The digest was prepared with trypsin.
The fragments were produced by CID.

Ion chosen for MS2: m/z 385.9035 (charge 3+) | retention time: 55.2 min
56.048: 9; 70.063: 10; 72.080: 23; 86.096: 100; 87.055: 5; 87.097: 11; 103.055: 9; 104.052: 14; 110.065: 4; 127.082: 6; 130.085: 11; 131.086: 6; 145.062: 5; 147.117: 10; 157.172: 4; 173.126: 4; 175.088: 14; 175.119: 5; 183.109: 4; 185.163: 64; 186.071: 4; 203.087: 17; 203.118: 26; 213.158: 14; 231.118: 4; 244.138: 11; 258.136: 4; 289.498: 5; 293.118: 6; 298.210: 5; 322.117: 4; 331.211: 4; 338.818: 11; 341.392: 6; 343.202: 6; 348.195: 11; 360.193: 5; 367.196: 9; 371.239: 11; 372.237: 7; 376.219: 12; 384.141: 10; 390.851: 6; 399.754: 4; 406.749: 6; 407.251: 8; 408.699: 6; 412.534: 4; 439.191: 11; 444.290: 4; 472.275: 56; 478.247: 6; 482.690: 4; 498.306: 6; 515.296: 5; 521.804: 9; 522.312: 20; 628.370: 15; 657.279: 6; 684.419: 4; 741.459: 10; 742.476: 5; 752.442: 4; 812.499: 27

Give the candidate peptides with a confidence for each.
LVMAIIRPDK - high, 99%

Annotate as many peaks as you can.
515.296 [y4+], 628.370 [y5+], 741.459 [y6+], 371.239 [y6++], 812.499 [y7+], 406.749 [y7++], 472.275 [y8++], 521.804 [y9++], 213.158 [b2+], 130.085 [y1-NH3+], 185.163 [a2+], 298.210 [internal-AII], 70.063 [immonium P], 72.080 [immonium V], 86.096 [immonium L/I], 104.052 [immonium M], 87.097 [immonium L/I 13C]

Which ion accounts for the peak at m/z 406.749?
mz=406.749; ion=y7++; description=the last 7 residues (AIIRPDK), charge 2+

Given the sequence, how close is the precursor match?
The expected m/z is 385.9021, making the error +3.6 ppm.

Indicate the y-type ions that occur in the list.
y4, y5, y6, y7, y8 and y9.

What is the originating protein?
Nitrogen regulatory protein GlnK1 (glnK1, B8ZYW0), residues 13 to 22 (shared; other genes: 1).